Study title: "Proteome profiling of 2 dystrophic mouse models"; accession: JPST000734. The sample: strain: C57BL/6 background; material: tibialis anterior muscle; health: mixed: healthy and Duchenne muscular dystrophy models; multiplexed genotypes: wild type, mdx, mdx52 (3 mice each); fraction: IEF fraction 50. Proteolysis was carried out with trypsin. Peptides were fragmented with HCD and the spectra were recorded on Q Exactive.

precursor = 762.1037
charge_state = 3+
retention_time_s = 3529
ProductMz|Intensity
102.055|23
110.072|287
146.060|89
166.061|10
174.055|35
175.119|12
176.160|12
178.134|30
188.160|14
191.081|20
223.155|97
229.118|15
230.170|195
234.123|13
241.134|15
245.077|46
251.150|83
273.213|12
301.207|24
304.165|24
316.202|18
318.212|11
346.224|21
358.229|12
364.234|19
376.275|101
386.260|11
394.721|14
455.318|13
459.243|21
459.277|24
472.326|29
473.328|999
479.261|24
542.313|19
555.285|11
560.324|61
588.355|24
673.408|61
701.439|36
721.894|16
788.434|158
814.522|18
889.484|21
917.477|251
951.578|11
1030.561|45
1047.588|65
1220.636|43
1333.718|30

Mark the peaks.
102.055 → imm(E)
110.072 → imm(H)
223.155 → int LH-CO
229.118 → int LD
230.170 → whole tag
245.077 → int DE
251.150 → int LH
273.213 → a1
301.207 → b1
304.165 → int IW[Trp->Kynurenin]
358.229 → b2
364.234 → int LHI
376.275 → y1
455.318 → y2-H2O
459.277 → b3
473.328 → y2
479.261 → int HILD
542.313 → b4-H2O
560.324 → b4
588.355 → y3
673.408 → b5
701.439 → y4
788.434 → b6
814.522 → y5
889.484 → a7
917.477 → b7
951.578 → y6
1030.561 → b8
1220.636 → b9
1333.718 → b10

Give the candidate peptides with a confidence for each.
[TMT6plex]-AGTTLDEIW[Trp->Kynurenin]LHILDPK[TMT6plex] (0.90)

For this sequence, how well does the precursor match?
Taking 762.1033 as the calculated m/z, the error equals +0.5 ppm.

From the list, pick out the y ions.
y1, y2, y3, y4, y5 and y6.

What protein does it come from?
Myomesin-3 (Myom3, A2ABU4), residues 1271 to 1286.